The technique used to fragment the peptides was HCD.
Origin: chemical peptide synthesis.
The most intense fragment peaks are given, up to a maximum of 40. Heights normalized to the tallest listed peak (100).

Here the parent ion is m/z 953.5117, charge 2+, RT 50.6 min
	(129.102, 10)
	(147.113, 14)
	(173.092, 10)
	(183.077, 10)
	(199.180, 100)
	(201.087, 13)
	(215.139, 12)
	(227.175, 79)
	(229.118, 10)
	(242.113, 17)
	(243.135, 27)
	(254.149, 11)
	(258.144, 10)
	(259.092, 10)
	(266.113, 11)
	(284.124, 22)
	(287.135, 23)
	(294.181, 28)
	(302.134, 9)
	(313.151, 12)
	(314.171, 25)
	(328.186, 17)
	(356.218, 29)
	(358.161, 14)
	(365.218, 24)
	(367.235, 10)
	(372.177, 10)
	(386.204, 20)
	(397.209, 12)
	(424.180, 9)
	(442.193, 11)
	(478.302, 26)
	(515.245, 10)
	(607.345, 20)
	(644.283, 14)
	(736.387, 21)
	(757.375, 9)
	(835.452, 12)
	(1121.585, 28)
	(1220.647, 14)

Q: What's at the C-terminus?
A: Lysine, written K.

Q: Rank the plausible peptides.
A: LLEATSAVSAQVEELAFK (99%)

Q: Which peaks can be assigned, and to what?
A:
- y1, 147.113
- y2, 294.181
- y3, 365.218
- y4, 478.302
- y5, 607.345
- y6, 736.387
- y7, 835.452
- y10, 1121.585
- y11, 1220.647
- b2, 227.175
- b3, 356.218
- y1-H2O, 129.102
- a2, 199.180
- AT internal, 173.092
- EA-H2O internal, 183.077
- EA internal, 201.087
- LE-CO internal, 215.139
- VE internal, 229.118
- LE internal, 243.135
- SAV internal, 258.144
- EE internal, 259.092
- EAT-H2O internal, 284.124
- SAQ internal, 287.135
- EAT internal, 302.134
- LEA internal, 314.171
- VEE internal, 358.161
- EEL internal, 372.177
- VSAQ internal, 386.204

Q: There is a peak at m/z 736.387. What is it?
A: That peak, m/z 736.387, is y6: the last 6 residues (EELAFK), charge 1+.

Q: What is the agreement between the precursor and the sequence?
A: Calc. m/z 953.5120, error -0.3 ppm.

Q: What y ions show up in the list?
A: y1, y2, y3, y4, y5, y6, y7, y10 and y11.